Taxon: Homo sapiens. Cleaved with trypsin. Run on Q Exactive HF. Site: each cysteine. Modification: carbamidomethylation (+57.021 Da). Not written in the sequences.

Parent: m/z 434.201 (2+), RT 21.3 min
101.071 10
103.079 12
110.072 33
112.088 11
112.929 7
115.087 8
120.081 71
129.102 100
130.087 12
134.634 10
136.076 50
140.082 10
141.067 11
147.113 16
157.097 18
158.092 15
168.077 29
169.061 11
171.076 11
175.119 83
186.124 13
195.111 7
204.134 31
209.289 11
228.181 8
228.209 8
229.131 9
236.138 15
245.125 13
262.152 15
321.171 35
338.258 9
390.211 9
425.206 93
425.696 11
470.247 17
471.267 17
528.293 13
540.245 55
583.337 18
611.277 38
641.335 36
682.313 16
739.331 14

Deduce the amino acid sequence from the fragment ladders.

Taking the precursor at m/z 434.201 with its charge of 2+, we get a neutral mass of 866.387 Da.

In the y series, reading runs from the C-terminus and begins at water plus a proton (19.018):
y1 175.119: +156.101 = R
y2 262.152: +87.033 = S
y4 540.245: +278.093 = a gap that may be D + Y, or F + M, or M + M(+15.99) (this step gives no order)
y5 611.277: +71.032 = A
y6 682.313: +71.036 = A
y7 739.331: +57.018 = G
From: last y ion; to: whole peptide (MH+); difference: 128.06 = Q

Reading, N- to C-terminus: QGAA<gap 278.093>SR (unresolved stretches are given as masses).

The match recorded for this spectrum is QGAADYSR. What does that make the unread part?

Gap 278.093 -> DY (278.090)
Peptide mass: 866.388 Da (calculated).

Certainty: 0.99
Annotated peaks: 101.071 -> a1; 112.088 -> immonium R-17; 136.076 -> immonium Y; 158.092 -> a2; 168.077 -> b2-18; 169.061 -> b2-17; 175.119 -> y1; 229.131 -> a3; 245.125 -> y2-17; 262.152 -> y2; 425.696 -> p-17^2; 540.245 -> y4; 611.277 -> y5; 682.313 -> y6; 739.331 -> y7